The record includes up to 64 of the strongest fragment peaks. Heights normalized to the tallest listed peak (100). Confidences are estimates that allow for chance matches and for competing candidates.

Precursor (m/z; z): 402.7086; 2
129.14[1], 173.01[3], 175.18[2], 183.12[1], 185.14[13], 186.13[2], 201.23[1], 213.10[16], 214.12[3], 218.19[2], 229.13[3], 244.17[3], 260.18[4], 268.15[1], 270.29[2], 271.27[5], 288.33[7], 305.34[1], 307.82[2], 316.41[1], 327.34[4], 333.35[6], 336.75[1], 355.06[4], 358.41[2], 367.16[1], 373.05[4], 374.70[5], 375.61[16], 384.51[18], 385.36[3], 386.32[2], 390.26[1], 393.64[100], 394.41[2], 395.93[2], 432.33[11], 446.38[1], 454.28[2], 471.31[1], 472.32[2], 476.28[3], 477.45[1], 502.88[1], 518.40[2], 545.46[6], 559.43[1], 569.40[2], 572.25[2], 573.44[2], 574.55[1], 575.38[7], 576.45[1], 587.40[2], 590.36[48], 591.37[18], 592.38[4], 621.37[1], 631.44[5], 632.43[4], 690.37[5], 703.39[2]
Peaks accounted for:
393.64,precursor-H2O^2
432.33,y4
545.46,y5
333.35,y3
260.18,b3
173.01,b2
218.19,y2
569.40,b6-H2O
Sequence: DGSIVDAK
Reliability: high
Modified residues: none
Elemental formula: C33H57N9O14
Monoisotopic mass: 803.4025 Da
Bond coverage: 5 of 7
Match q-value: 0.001
Taxon: Bacteroides thetaiotaomicron
Observed mass: 803.403 Da
Order not shown by the fragments: D1-G2, A7-K8

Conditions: The sample derives from Bacteroides thetaiotaomicron. Sample details: strain: 3731. Proteins were subjected to digestion with trypsin. Instrument for these spectra: LTQ Orbitrap Classic. The fragment scans are low resolution (about ±0.5 m/z).